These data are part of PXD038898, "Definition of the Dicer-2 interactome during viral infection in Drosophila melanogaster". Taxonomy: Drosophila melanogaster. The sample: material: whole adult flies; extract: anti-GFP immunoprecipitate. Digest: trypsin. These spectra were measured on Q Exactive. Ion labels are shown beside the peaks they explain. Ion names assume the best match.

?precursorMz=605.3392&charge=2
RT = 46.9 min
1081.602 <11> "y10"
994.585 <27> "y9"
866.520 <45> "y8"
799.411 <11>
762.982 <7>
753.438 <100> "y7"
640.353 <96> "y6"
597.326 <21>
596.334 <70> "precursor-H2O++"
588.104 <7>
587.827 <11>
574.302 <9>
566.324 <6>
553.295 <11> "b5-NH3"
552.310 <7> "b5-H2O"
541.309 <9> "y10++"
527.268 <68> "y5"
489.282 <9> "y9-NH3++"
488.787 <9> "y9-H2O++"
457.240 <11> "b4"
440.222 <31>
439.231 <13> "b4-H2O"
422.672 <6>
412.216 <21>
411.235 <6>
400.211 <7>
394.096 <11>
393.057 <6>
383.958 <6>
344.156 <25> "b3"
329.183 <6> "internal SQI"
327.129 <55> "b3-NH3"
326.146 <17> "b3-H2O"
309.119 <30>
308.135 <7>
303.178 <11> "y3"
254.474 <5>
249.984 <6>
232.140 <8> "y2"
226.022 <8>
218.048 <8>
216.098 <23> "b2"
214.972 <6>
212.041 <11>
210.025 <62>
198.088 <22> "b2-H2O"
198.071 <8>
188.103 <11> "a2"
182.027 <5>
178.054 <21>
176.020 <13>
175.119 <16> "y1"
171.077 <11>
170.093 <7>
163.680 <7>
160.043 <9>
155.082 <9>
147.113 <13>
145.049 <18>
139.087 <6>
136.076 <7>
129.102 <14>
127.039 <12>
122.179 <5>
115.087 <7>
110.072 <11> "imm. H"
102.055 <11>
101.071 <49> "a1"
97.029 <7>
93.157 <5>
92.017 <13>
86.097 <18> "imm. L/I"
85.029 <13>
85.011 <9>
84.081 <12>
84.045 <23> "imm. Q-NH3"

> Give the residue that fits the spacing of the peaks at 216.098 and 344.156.
The spacing comes out at 128.058. That corresponds to glutamine (Q), residue mass 128.059.

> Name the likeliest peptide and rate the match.
QSQIILSHAGR [confident, 99%]